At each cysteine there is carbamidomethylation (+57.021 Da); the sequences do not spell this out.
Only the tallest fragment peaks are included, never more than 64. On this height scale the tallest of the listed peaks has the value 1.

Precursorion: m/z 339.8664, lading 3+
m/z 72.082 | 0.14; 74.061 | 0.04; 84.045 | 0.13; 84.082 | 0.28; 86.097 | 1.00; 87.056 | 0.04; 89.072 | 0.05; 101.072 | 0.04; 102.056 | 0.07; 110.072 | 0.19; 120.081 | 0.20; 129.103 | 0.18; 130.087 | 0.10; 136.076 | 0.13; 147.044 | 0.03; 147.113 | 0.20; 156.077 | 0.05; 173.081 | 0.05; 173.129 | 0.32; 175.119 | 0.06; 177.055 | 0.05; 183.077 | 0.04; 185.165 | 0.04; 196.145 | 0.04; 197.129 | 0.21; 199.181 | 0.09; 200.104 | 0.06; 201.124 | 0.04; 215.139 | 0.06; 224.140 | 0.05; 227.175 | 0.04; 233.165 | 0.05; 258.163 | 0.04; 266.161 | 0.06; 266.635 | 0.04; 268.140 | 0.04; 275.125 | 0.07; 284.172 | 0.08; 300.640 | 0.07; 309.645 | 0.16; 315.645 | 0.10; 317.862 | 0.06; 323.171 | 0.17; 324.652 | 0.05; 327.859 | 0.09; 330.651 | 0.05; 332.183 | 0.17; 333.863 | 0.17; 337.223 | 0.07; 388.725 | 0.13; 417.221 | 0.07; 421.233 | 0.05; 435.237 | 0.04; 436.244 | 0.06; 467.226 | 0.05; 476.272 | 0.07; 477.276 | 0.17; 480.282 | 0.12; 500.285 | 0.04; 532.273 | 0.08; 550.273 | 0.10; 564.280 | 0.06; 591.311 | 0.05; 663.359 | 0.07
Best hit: QLLLEHHK (99%)
Modifications: none; Molecular formula: C46H76N14O12; Bonds covered: 6 of 7; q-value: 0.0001; Protein's organism: Saccharomyces cerevisiae; Precursor neutral mass: 1016.577 Da
Ion assignments: {"immonium L/I": 86.10, "immonium K-17": 84.08, "y1": 147.11, "immonium H": 110.07, "y1-18": 129.10, "y5^2": 332.18, "p-18^3": 333.86, "y6^2": 388.73, "immonium E-18": 84.05, "y4": 550.27, "y1-17": 130.09, "int(LL-28)": 199.18, "y2": 284.17, "y5": 663.36, "b3-18": 337.22, "immonium E": 102.06, "int(HH)": 275.13, "b7^2": 436.24, "y2-18": 266.16, "y3": 421.23, "b2-18": 224.14, "y1^2": 74.06, "a1": 101.07, "y4-18^2": 266.64, "int(LL)": 227.18}

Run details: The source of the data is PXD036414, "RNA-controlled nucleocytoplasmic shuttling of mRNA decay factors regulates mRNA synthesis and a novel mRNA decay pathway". Sampled organism(s): Saccharomyces cerevisiae. The study asks how nucleocytoplasmic shuttling of the yeast mRNA decay factor Xrn1, imported by the karyopherin Kap120 through two nuclear localization sequences, controls mRNA synthesis and decay. Proteomics runs profile the interactome of FLAG-tagged Xrn1 purified from yeast. Recorded for this sample: treatment: anti-FLAG pull-down (bait Xrn1-FLAG); extract: SDS-PAGE in-gel tryptic digest. The proteins underwent trypsin digestion. Fragmentation: HCD; instrument: Q Exactive.